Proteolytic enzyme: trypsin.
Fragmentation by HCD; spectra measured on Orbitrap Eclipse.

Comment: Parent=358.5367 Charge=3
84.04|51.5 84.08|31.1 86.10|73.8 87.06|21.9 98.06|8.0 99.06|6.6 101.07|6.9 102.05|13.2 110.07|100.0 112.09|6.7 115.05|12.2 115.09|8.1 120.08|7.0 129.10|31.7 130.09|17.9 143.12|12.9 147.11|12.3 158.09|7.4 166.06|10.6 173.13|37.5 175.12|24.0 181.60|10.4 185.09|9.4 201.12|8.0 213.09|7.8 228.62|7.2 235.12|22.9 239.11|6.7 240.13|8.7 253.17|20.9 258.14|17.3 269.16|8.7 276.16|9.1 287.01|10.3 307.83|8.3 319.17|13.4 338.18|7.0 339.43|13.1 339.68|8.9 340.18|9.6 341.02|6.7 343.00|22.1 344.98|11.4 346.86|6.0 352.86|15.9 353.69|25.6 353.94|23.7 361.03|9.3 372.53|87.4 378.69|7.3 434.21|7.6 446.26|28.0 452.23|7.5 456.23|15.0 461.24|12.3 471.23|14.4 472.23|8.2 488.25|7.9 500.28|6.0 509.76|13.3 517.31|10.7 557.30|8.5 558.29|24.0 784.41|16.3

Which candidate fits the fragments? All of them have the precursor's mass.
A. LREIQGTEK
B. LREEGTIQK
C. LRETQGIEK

The answer is C. Count the b and y ions that match: 3 for A, 2 for B and 5 for C.

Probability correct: 0.99
Assigned peaks: 84.04: immonium E-H2O; 84.08: immonium K-NH3; 86.10: immonium L/I; 101.07: immonium Q; 102.05: immonium E; 112.09: immonium R-NH3; 129.10: y1-H2O; 130.09: y1-NH3; 147.11: y1; 253.17: b2-NH3; 258.14: y2-H2O; 276.16: y2; 338.18: y6^2; 352.86: p-NH3^3; 446.26: y4; 500.28: b4; 557.30: y5-NH3